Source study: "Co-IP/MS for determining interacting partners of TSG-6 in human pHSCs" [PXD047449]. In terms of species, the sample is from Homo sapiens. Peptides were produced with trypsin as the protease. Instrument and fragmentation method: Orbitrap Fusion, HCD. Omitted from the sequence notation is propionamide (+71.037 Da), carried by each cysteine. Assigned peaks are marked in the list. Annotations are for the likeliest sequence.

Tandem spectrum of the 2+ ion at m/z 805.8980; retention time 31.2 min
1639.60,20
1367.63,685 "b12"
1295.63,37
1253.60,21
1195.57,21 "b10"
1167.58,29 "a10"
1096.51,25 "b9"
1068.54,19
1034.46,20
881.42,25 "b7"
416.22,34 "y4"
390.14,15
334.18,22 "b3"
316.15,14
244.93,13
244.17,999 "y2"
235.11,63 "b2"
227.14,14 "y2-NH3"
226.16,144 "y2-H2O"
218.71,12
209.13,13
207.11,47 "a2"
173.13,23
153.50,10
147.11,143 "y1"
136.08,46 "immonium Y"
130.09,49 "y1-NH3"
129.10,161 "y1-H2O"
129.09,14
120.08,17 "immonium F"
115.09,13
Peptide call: AYVFERDQSVGDPK
P(correct): 0.99
Molecular formula: C71H107N19O24 | Theoretical neutral mass: 1609.7736 Da | Precursor error: +4.8 ppm | Bonds covered: 7 of 13 | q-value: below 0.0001 | Protein match: Lysosome membrane protein 2 (SCARB2, Q14108) | Species: Homo sapiens | Precursor neutral mass: 1609.781 Da